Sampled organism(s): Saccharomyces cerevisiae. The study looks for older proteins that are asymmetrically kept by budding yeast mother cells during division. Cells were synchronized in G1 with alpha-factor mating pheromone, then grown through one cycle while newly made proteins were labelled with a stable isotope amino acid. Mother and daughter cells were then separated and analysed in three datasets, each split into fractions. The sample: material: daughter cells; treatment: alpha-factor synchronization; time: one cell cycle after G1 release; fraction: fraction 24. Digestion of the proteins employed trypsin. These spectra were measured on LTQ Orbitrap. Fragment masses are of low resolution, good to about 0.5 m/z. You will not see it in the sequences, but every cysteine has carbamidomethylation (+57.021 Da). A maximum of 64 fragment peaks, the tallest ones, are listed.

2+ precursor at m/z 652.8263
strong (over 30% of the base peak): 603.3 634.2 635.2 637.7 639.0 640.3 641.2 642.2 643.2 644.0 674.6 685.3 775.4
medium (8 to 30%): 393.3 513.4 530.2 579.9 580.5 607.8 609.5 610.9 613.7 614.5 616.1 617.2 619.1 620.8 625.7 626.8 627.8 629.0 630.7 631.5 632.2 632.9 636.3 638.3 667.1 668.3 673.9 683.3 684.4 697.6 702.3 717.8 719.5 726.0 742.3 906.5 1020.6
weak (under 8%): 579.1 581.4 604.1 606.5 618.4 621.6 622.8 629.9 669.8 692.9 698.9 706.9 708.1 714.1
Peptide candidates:
  GNLNMTAPIMSR (0.99)
Modified residues: none
Precursor error: +0.3 ppm
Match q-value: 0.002
Protein: DNA replication licensing factor MCM6 (MCM6, P53091)
Assigned peaks: 393.3 (y3); 530.2 (b5); 603.3 (y5); 644.0 (prec-H2O(2+)); 684.4 (b7-H2O); 685.3 (b7-NH3); 702.3 (b7); 775.4 (y7); 906.5 (y8); 1020.6 (y9)